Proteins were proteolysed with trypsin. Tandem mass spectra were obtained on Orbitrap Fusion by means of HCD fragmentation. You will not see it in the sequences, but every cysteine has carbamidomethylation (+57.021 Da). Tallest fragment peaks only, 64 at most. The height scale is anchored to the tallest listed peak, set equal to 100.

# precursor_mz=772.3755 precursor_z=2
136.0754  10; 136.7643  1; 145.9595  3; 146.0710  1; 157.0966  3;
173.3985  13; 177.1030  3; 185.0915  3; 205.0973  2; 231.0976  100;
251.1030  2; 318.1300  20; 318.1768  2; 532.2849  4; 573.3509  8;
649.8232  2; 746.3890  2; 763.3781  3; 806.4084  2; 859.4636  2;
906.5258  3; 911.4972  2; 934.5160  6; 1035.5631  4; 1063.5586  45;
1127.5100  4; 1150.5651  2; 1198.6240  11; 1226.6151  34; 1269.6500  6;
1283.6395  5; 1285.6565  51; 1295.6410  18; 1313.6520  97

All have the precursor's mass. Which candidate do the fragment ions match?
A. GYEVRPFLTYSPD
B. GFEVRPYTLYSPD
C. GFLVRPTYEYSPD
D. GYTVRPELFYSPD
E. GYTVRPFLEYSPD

Answer: C, GFLVRPTYEYSPD. Totals of matched b and y ions: 6 for A, 7 for B, 10 for C, 6 for D and 7 for E.

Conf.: 0.99
Annotation: 136.0754 = immonium Y | 157.0966 = int(SP-CO) | 177.1030 = a2 | 185.0915 = int(SP) | 205.0973 = b2 | 231.0976 = y2 | 251.1030 = int(YS) | 318.1300 = y3 | 532.2849 = b9++ | 573.3509 = b5 | 906.5258 = a8 | 934.5160 = b8 | 1035.5631 = a9 | 1063.5586 = b9 | 1127.5100 = y9 | 1198.6240 = a10 | 1226.6151 = b10 | 1285.6565 = a11 | 1295.6410 = b11-H2O | 1313.6520 = b11